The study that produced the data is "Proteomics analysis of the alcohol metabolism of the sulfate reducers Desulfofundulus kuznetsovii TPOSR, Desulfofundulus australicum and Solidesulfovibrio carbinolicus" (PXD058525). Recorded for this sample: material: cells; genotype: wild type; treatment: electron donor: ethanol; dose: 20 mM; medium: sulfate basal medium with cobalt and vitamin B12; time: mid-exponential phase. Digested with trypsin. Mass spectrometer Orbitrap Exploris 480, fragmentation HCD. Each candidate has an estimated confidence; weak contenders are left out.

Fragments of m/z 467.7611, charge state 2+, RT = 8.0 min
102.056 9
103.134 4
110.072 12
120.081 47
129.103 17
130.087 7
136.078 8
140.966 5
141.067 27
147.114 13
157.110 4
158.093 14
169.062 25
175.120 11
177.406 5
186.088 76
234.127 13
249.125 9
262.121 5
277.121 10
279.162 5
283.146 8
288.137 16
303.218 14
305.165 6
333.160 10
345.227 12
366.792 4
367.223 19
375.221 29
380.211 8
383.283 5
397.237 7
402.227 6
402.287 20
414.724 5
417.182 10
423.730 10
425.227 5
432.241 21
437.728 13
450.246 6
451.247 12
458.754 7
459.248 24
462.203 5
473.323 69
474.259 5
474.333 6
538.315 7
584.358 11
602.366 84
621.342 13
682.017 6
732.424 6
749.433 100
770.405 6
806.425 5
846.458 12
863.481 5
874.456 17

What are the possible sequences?
#1 ANFEAVRK (prob. 99%)

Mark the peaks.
{"Imm-E": 102.056, "Imm-F": 120.081, "y1-H2O": 129.103, "y1-NH3": 130.087, "y1": 147.114, "a2": 158.093, "b2-NH3": 169.062, "b2": 186.088, "internal NF-CO": 234.127, "internal FE-CO": 249.125, "internal NF": 262.121, "internal FE": 277.121, "y2": 303.218, "a3": 305.165, "b3": 333.160, "y6^2+": 375.221, "y3": 402.287, "y7-NH3^2+": 423.730, "y7^2+": 432.241, "p-H2O^2+": 458.754, "p-NH3^2+": 459.248, "b4": 462.203, "y4": 473.323, "y5-H2O": 584.358, "y5": 602.366, "y6": 749.433, "b7-H2O": 770.405, "y7-NH3": 846.458, "y7": 863.481}

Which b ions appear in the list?
b2, b3 and b4.

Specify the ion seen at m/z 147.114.
That peak, m/z 147.114, is y1: the last residue (K), charge 1+.